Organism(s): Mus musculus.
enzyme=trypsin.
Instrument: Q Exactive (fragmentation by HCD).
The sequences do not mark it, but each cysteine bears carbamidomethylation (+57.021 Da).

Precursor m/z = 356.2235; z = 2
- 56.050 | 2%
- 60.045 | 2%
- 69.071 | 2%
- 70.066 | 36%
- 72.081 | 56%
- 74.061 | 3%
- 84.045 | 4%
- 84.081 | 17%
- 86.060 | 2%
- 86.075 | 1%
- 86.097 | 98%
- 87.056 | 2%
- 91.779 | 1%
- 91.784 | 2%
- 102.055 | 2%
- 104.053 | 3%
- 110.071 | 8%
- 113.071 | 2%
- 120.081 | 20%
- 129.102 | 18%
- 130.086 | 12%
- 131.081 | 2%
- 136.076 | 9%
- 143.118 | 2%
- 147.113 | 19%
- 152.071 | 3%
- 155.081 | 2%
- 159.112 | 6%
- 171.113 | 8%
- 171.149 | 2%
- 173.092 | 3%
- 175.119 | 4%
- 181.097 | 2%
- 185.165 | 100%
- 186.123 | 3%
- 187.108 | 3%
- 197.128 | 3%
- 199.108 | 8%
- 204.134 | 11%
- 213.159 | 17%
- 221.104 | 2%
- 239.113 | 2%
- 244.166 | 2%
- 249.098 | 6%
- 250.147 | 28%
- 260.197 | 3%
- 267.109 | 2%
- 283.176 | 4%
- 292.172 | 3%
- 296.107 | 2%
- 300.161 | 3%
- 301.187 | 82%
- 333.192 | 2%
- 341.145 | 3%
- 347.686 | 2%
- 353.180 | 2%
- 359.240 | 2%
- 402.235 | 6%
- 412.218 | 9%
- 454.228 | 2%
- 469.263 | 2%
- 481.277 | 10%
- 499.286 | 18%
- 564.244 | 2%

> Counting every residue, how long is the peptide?
7 residues.

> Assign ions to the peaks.
  185.165 a2
  86.097 imm L/I
  301.187 y3
  72.081 imm V
  70.066 imm P
  250.147 y5 2+
  147.113 y1
  129.102 y1-H2O
  499.286 y5
  213.159 b2
  84.081 imm K-NH3
  130.086 y1-NH3
  204.134 y2
  481.277 y5-H2O
  199.108 PT internal
  171.113 PT-CO internal
  402.235 y4
  283.176 y3-H2O
  74.061 imm T
  186.123 y2-H2O
  187.108 y2-NH3
  155.081 PG internal
  181.097 PT-H2O internal
  353.180 PTPG internal

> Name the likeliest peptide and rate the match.
#1 VIPTPGK: 0.98

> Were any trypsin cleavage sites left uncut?
Zero missed sites.

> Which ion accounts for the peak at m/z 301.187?
m/z 301.187 is identified as y3, representing the last 3 residues (PGK), charge 1+.